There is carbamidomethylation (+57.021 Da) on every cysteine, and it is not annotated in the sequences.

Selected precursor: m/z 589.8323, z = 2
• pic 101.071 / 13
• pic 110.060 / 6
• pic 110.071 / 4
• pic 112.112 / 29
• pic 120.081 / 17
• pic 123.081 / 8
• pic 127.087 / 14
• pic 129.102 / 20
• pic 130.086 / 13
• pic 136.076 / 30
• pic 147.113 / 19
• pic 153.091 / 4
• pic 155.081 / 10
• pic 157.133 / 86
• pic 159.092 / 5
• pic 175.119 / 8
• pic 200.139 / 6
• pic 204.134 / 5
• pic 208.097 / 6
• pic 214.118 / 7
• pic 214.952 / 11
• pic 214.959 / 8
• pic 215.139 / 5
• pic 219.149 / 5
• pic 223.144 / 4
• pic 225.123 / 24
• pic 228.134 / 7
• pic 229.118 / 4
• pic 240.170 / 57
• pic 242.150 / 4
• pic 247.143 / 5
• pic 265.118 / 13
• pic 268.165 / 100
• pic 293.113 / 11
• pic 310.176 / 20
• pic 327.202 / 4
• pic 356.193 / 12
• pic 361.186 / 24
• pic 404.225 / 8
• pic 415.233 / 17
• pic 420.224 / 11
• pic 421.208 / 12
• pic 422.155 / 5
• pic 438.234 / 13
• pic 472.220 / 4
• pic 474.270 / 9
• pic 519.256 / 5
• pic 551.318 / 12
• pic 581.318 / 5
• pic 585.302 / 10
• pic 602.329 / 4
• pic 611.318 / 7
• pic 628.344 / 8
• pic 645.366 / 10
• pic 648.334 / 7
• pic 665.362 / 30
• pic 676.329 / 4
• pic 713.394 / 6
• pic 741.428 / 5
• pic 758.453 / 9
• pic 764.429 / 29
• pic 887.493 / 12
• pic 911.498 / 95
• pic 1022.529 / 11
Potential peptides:
- [Delta:H(2)C(2)]-LQFVNLQYK	0.90
Monoisotopic mass: 1177.6495 Da
Cleavages seen: 7 of 8
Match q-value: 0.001
Fragment matches: 147.113 [y1], 310.176 [y2], 438.234 [y3], 551.318 [y4], 665.362 [y5], 764.429 [y6], 911.498 [y7], 268.165 [b2], 415.233 [b3], 628.344 [b5], 741.428 [b6], 129.102 [y1-H2O], 130.086 [y1-NH3], 420.224 [y3-H2O], 421.208 [y3-NH3], 648.334 [y5-NH3], 1022.529 [y8-NH3], 611.318 [b5-NH3], 112.112 [a1], 240.170 [a2], 581.318 [p-NH3++], 200.139 [internal NL-CO], 214.118 [internal VN], 219.149 [internal FV-CO], 228.134 [internal NL], 242.150 [internal LQ], 247.143 [internal FV], 327.202 [internal VNL], 356.193 [internal NLQ], 361.186 [internal FVN], 474.270 [internal FVNL], 519.256 [internal NLQY], 101.071 [Q immonium], 120.081 [F immonium], 136.076 [Y immonium]

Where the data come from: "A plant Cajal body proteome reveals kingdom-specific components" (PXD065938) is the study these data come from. The sample comes from Nicotiana benthamiana. Conditions of this sample: material: leaf; extract: streptavidin-enriched biotinylated proteins; treatment: biotin labelling; method: Q Exactive HF, top7; pooled peak list. The protein sample was treated with trypsin for digestion. Fragments with a clear isotope pattern were recalculated as singly charged ions.